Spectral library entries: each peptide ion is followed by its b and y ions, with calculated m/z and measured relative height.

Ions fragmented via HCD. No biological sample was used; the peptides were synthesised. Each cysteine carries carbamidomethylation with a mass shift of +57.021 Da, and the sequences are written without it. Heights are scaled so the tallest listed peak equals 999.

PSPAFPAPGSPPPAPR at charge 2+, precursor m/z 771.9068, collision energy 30
```text
185.092;50 (b2)
272.172;20 (y2)
282.145;20 (b3)
353.182;170 (b4)
438.240;90 (y9(2+))
500.250;200 (b5)
522.285;80 (y11(2+))
537.314;10 (y5)
595.819;110 (y12(2+))
597.303;20 (b6)
634.367;100 (y6)
668.340;30 (b7)
679.864;230 (y14(2+))
721.399;10 (y7)
723.380;30 (y15(2+))
778.421;10 (y8)
875.473;260 (y9)
909.446;20 (b10)
946.510;60 (y10)
1043.563;999 (y11)
1190.632;90 (y12)
1261.669;20 (y13)
1358.722;30 (y14)
```

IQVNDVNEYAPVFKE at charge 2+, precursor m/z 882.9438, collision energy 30
```text
242.150;999 (b2)
276.155;180 (y2)
341.218;140 (b3)
423.224;240 (y3)
455.261;30 (b4)
522.292;20 (y4)
570.288;60 (b5)
619.345;929 (y5)
669.357;40 (b6)
690.382;250 (y6)
853.445;130 (y7)
912.442;30 (b8)
982.488;80 (y8)
1075.505;20 (b9)
1096.531;250 (y9)
1195.599;110 (y10)
1310.626;70 (y11)
1424.669;240 (y12)
1523.738;250 (y13)
```

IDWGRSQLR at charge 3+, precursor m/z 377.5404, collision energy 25
```text
175.119;30 (y1)
229.118;40 (b2)
358.712;80 (y6(2+))
451.751;939 (y7(2+))
503.294;20 (y4)
509.265;999 (y8(2+))
```

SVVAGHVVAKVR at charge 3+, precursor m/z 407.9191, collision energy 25
```text
175.119;20 (y1)
187.108;160 (b2)
286.176;20 (b3)
404.761;60 (y7(2+))
433.272;140 (y8(2+))
468.791;310 (y9(2+))
473.319;30 (y4)
518.325;999 (y10(2+))
567.859;10 (y11(2+))
572.388;90 (y5)
671.456;80 (y6)
865.537;10 (y8)
```

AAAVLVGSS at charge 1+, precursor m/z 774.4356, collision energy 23
```text
214.119;20 (b3)
313.187;140 (b4)
349.172;40 (y4)
426.271;639 (b5)
462.256;210 (y5)
525.340;999 (b6)
561.324;50 (y6)
582.361;320 (b7)
632.361;20 (y7)
669.393;380 (b8)
```

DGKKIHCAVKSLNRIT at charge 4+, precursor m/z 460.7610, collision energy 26
```text
120.066;200 (y1)
340.198;599 (b6(2+))
433.571;400 (y11(3+))
455.732;400 (b8(2+))
501.309;400 (y9(2+))
503.294;999 (y4)
505.266;599 (b9(2+))
513.964;599 (y13(3+))
536.631;200 (b14(3+))
556.663;400 (y14(3+))
569.313;400 (b10(2+))
575.670;200 (y15(3+))
581.324;999 (y10(2+))
703.410;400 (y6)
```